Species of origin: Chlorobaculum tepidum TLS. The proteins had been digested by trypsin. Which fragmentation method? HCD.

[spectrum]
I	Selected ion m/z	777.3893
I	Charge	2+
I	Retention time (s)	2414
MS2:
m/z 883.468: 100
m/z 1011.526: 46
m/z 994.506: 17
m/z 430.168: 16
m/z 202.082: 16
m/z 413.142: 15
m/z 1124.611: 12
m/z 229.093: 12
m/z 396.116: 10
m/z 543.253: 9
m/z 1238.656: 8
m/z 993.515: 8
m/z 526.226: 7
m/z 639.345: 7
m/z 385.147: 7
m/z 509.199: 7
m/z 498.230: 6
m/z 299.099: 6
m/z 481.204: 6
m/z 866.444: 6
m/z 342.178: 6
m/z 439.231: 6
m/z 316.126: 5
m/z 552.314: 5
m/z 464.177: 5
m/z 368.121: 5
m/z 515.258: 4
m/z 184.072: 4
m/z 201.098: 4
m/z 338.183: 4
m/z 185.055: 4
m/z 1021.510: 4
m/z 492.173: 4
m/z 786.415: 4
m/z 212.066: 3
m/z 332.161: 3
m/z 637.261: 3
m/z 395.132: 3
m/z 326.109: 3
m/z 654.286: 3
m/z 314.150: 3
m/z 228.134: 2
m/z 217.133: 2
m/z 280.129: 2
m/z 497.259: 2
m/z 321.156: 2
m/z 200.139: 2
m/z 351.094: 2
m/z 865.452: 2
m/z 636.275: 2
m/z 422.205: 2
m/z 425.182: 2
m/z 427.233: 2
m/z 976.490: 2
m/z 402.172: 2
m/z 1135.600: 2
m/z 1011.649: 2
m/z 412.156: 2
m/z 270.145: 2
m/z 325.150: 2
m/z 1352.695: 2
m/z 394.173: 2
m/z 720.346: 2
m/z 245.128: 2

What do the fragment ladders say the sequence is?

The uncharged mass of the precursor at m/z 777.3893 (2+) is 1552.764 Da.

y series, reading in from the C-terminus, initial value water plus a proton (19.018):
y2 338.183: +319.165 = possibly R + Y
y3 439.231: +101.048 = T
y4 552.314: +113.083 = L/I
y5 639.345: +87.031 = S
y6 786.415: +147.070 = F
y7 883.468: +97.053 = P
y8 1011.526: +128.058 = Q
y9 1124.611: +113.085 = L/I
y10 1238.656: +114.045 = N
y11 1352.695: +114.039 = N
Subtract the last y ion from the whole peptide (MH+): 201.08 = possibly N + S

b fragments, read from the N-terminus, starting with one proton (1.007):
b2 202.082: +201.075 = possibly N + S
b3 316.126: +114.044 = N
b4 430.168: +114.042 = N
b5 543.253: +113.085 = L/I

These singly charged ions give only part of the sequence: [gap 201.075]NNLQPFSLT[gap 319.165]. Any L could be I.

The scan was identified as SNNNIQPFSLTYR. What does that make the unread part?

201.075: SN, 201.075 by calculation
319.165: YR, 319.164 by calculation
Its calculated mass is 1552.763 Da, and the precursor gives 1552.764.

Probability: 0.99
Peak labels: 338.18 [y2], 439.23 [y3], 552.31 [y4], 639.35 [y5], 786.42 [y6], 883.47 [y7], 1011.53 [y8], 1124.61 [y9], 1238.66 [y10], 1352.70 [y11], 202.08 [b2], 316.13 [b3], 430.17 [b4], 543.25 [b5], 321.16 [y2-NH3], 422.21 [y3-NH3], 865.45 [y7-H2O], 866.44 [y7-NH3], 993.52 [y8-H2O], 994.51 [y8-NH3], 497.26 [y8-H2O++], 184.07 [b2-H2O], 185.06 [b2-NH3], 299.10 [b3-NH3], 412.16 [b4-H2O], 413.14 [b4-NH3], 526.23 [b5-NH3], 654.29 [b6-NH3], 402.17 [a4], 515.26 [a5], 200.14 [internal NI-CO], 201.10 [internal NN-CO], 217.13 [internal PF-CO], 228.13 [internal NI], 229.09 [internal NN], 245.13 [internal PF], 314.15 [internal PFS-H2O], 332.16 [internal PFS], 342.18 [internal NNI]